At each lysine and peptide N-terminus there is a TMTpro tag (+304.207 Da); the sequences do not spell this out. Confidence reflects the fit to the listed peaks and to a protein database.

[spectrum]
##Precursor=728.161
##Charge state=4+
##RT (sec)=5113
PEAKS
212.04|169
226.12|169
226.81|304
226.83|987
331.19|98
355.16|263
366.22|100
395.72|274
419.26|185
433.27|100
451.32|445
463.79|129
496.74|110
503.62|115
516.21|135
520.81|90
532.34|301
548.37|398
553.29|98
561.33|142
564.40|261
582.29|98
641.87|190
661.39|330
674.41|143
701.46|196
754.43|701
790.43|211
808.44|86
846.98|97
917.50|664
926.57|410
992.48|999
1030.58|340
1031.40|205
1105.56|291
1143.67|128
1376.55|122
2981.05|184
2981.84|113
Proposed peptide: NIEESDLLALPQELNPQHIK (confidence 99%)
Bond coverage: 13 of 19
Protein match: ABC-type multidrug transporter with fused ATPase and permease domains (Bd2583, Q6MK31)
Position in protein: 23-42
Organism: Bdellovibrio bacteriovorus
Order taken from the database: S5-D6, L8-L10, P11-Q12, E13-L14, P16-Q17
Fragment assignments: 451.32 is y1 +K | 564.40 is y2 +I | 701.46 is y3 +H | 926.57 is y5 +PQ | 463.79 is y5^2 | 520.81 is y6^2 +N | 641.87 is y8^2 +EL | 754.43 is y10^2 +PQ | 419.26 is b1 +N | 532.34 is b2 +I | 661.39 is b3 +E | 790.43 is b4 +E | 992.48 is b6 +SD | 1105.56 is b7 +L | 226.12 is internal PQ | 355.16 is internal PQE | 582.29 is internal PQELN

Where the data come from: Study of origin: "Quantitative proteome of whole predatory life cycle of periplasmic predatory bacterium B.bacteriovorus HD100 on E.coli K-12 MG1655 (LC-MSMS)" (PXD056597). The sample derives from Bdellovibrio bacteriovorus HD100. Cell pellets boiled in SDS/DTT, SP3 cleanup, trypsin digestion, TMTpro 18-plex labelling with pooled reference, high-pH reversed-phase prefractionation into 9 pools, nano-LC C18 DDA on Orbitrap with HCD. Experimental condition: strain: HD100 and K-12 MG1655; material: cell pellet; genotype: wild type; medium: Ca/HEPES buffer. enzyme=trypsin. These spectra were measured on Orbitrap Fusion Lumos.